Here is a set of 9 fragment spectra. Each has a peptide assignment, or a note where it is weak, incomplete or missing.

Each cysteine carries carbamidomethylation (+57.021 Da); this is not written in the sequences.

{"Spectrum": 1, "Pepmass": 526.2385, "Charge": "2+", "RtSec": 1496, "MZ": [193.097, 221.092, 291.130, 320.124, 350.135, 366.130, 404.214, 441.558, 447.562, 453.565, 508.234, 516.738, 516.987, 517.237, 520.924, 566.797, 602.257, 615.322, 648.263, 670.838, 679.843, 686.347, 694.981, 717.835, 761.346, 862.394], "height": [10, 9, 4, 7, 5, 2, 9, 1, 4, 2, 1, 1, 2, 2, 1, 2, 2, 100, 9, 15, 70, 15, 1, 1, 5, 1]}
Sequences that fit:
#1 [+42.0106]-FTDLEDNR [very low, 35%]
Measured neutral mass: 1050.462 Da
Ions assigned:
291.130 b(2)
517.237 prec-H2O++
761.346 y(6)
862.394 y(7)

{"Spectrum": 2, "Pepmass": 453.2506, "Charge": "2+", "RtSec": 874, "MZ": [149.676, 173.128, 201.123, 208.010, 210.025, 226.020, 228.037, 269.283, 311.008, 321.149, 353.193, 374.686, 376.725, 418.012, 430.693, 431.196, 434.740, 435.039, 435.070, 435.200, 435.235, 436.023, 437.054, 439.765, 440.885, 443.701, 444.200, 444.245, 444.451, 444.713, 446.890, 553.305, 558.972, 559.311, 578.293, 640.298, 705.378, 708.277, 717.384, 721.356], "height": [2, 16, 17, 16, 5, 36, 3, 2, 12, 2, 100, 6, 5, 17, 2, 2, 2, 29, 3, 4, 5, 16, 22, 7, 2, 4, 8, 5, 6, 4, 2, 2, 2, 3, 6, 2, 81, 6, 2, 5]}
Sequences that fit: no confident match
Measured neutral mass: 904.487 Da

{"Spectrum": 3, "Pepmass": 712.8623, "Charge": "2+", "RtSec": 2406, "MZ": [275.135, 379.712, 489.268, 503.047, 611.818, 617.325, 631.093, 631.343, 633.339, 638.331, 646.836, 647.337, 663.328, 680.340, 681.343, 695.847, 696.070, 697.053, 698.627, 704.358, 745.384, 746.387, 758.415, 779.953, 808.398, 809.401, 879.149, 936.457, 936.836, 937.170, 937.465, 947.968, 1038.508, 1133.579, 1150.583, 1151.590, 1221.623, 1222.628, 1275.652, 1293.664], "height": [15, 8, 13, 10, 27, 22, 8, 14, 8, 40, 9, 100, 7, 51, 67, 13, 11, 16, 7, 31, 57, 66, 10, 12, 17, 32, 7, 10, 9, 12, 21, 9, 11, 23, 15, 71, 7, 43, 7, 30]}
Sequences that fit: unidentified
Measured neutral mass: 1423.710 Da

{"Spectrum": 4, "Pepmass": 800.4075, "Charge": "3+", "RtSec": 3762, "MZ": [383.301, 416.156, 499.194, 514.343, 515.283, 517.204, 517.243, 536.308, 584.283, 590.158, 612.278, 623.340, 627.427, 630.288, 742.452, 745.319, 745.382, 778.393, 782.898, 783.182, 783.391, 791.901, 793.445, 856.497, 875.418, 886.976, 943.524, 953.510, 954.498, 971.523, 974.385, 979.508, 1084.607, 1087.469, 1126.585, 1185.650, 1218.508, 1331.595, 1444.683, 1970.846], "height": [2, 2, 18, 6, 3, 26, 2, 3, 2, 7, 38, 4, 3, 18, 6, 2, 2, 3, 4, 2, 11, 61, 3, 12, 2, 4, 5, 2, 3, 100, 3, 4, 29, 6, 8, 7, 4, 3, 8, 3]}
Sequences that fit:
#1 METVETAIITISMGEGISEIFK [low, 60%]
Measured neutral mass: 2398.201 Da
Ions assigned:
536.308 y(4)
623.340 y(5)
793.445 y(7)
875.418 b(8)
979.508 y(9)

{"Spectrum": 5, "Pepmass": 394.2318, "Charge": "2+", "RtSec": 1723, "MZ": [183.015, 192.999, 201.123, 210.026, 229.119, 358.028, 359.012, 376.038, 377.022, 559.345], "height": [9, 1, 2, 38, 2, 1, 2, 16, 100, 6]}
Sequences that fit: unassigned
Measured neutral mass: 786.449 Da

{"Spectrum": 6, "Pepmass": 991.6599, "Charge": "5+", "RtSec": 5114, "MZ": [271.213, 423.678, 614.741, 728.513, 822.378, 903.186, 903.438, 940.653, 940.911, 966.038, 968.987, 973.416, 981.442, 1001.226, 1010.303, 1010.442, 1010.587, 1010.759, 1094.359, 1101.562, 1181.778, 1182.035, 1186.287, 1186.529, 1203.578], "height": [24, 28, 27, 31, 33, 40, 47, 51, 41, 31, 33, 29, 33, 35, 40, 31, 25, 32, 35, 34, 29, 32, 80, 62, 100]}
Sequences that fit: no confident match
Measured neutral mass: 4953.263 Da

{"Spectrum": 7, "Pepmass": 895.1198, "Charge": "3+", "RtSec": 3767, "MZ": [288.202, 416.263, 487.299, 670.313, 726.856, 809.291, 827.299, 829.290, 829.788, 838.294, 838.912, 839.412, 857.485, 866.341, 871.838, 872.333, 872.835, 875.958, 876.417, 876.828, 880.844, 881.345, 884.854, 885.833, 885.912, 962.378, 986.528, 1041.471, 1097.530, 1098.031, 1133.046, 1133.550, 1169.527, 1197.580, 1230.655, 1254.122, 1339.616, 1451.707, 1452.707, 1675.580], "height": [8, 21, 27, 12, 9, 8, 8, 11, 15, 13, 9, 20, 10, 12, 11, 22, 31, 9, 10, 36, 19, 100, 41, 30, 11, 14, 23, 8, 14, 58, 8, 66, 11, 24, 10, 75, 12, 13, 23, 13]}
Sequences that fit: no confident match
Measured neutral mass: 2682.338 Da

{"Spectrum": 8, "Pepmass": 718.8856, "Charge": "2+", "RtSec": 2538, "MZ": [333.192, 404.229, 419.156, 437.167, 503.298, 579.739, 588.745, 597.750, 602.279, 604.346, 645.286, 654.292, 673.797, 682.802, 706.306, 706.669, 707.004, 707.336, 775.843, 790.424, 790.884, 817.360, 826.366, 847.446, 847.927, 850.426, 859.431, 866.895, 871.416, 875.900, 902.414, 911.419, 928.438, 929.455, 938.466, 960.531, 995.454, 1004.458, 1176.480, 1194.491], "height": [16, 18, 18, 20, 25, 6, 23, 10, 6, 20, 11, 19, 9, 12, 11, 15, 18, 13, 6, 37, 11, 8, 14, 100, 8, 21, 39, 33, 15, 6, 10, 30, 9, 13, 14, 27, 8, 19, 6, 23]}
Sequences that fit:
#1 SLLFSQLGEDLSK [low, 60%]
Measured neutral mass: 1435.757 Da
Ions assigned: none made

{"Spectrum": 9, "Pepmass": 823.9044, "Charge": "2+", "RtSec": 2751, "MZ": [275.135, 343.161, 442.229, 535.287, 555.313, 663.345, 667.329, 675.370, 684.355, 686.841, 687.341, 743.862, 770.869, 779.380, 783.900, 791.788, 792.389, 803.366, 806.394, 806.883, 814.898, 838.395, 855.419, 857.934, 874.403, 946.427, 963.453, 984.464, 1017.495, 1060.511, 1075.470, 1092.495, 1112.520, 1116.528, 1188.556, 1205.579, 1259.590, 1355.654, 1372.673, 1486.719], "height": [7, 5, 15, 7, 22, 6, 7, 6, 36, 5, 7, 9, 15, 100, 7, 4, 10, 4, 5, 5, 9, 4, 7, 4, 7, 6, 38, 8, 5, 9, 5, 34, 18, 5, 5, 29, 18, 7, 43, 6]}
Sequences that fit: no reliable match
Measured neutral mass: 1645.794 Da

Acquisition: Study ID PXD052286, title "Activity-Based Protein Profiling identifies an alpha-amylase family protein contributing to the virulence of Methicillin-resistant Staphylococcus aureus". Species: Staphylococcus aureus. Conditions of this sample: strain: USA300 JE2; material: cells; medium: tryptic soy agar with 100 mM MgCl2; time: 24 h growth; extract: streptavidin enrichment of probe-labelled proteins. Proteolysis: trypsin. Recorded with CID fragmentation (instrument: LTQ Orbitrap).